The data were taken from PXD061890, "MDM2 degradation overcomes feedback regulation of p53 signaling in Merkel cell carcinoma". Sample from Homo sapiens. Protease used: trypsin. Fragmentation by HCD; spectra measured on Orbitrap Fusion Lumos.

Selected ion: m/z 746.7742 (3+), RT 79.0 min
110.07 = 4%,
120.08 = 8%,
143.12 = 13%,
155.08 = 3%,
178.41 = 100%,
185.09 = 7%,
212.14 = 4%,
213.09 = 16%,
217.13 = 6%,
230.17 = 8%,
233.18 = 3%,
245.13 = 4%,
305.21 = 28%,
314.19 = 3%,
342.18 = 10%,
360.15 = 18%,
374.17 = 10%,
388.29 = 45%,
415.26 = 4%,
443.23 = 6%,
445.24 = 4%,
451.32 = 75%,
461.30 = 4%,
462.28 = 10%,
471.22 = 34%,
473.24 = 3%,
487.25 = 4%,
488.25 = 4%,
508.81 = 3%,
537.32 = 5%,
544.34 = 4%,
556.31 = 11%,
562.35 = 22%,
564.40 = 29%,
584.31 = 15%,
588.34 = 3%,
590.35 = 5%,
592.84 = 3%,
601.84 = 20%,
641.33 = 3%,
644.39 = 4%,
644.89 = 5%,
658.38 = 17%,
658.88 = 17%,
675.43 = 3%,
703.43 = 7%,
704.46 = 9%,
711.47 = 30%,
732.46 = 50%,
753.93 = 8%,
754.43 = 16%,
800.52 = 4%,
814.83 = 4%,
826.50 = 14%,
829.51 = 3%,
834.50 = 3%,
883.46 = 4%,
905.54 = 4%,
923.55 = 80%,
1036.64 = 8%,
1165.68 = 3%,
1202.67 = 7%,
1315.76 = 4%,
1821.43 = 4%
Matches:
1. GIEK(tmtpro)PPFELPDFIK(tmtpro) | almost certain, 99%
PTMs: a TMTpro tag on K4 and a TMTpro tag on K14; Elemental formula: C95[13C]14H170N18[15N]4O27; Calculated mass: 2237.2957 Da; Mass error: +2.3 ppm; Share of listed intensity explained: 70%; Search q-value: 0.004; Source protein: Splicing factor 3B subunit 2 (SF3B2, Q13435); Protein positions: 516-529; Measured neutral mass: 2237.301 Da; Order not fixed by the main ion series: G1-K4, P6-F7
Peak annotations: [(120.08, "Imm-F"), (143.12, "a2"), (185.09, "int(PD-CO)"), (213.09, "int(PD)"), (217.13, "int(PF-CO)"), (245.13, "int(PF)"), (305.21, "intact tag"), (342.18, "int(PPF)"), (360.15, "int(PDF)"), (374.17, "int(PFE)"), (415.26, "b5++"), (451.32, "y1"), (462.28, "y5++"), (471.22, "int(PPFE)"), (473.24, "int(LPDF)"), (487.25, "int(PFEL)"), (537.32, "b7++"), (544.34, "int(EK(tmtpro)-H2O)"), (562.35, "int(EK(tmtpro))"), (564.40, "y2"), (584.31, "int(PPFEL)"), (592.84, "b8-H2O++"), (601.84, "b8++"), (658.38, "b9++"), (658.88, "b9++ isotope"), (675.43, "int(IEK(tmtpro))"), (704.46, "a4"), (711.47, "y3"), (732.46, "b4"), (753.93, "y10++"), (826.50, "y4"), (829.51, "b5"), (905.54, "y5-H2O"), (923.55, "y5"), (1036.64, "y6"), (1165.68, "y7"), (1202.67, "b8"), (1315.76, "b9")]